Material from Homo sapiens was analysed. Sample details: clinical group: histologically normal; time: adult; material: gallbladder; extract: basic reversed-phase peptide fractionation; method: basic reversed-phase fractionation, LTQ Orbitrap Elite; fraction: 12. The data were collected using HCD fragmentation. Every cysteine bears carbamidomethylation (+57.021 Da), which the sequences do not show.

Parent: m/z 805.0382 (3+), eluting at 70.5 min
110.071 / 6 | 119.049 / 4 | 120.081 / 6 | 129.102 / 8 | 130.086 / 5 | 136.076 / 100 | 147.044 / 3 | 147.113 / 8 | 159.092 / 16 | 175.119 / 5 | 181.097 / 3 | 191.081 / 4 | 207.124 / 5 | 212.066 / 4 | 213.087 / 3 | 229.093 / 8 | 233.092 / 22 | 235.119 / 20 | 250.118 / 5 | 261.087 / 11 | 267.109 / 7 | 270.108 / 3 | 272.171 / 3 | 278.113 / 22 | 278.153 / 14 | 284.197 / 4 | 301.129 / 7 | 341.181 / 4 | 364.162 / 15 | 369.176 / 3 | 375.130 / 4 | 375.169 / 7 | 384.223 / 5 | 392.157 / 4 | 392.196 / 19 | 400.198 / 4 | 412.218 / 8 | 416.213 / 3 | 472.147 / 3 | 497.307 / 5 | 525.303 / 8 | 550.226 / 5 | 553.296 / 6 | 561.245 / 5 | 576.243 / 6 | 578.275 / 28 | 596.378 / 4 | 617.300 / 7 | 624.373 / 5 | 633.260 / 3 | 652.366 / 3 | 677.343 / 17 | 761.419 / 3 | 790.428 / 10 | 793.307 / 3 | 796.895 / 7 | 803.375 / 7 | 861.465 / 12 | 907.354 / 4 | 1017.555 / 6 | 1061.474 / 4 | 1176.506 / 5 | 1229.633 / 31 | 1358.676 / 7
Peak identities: 136.076 (Y immonium), 1229.633 (y11), 578.275 (y4), 278.113 (b2), 235.119 (internal-PH), 392.196 (y3), 677.343 (y5), 159.092 (W immonium), 364.162 (a3), 278.153 (y2), 861.465 (y7), 261.087 (b2-NH3), 790.428 (y6), 229.093 (internal-NN), 129.102 (y1-H2O), 147.113 (y1), 267.109 (internal-HE), 796.895 (y14^2), 375.169 (y3-NH3), 1358.676 (y12), 301.129 (internal-WN), 1017.555 (y9), 553.296 (internal-PDGVAL), 110.071 (H immonium), 576.243 (internal-PHEPD), 250.118 (a2), 561.245 (y4-NH3), 207.124 (internal-PH-CO), 130.086 (y1-NH3), 392.157 (b3), 375.130 (b3-NH3), 284.197 (internal-VAL), 400.198 (internal-VWN), 633.260 (internal-PHEPDG), 270.108 (internal-PDG), 369.176 (internal-PDGV), 213.087 (internal-PD)
Putative peptide: YNNNEDAPHEPDGVALVWNMK - firm, 99%
Molecular formula: C105H153N29O35S | Calculated monoisotopic mass: 2412.0805 Da | Precursor error: +5.1 ppm | Explained intensity: 76% | Backbone bonds with an ion: 13 of 20 | Measured neutral mass: 2412.093 Da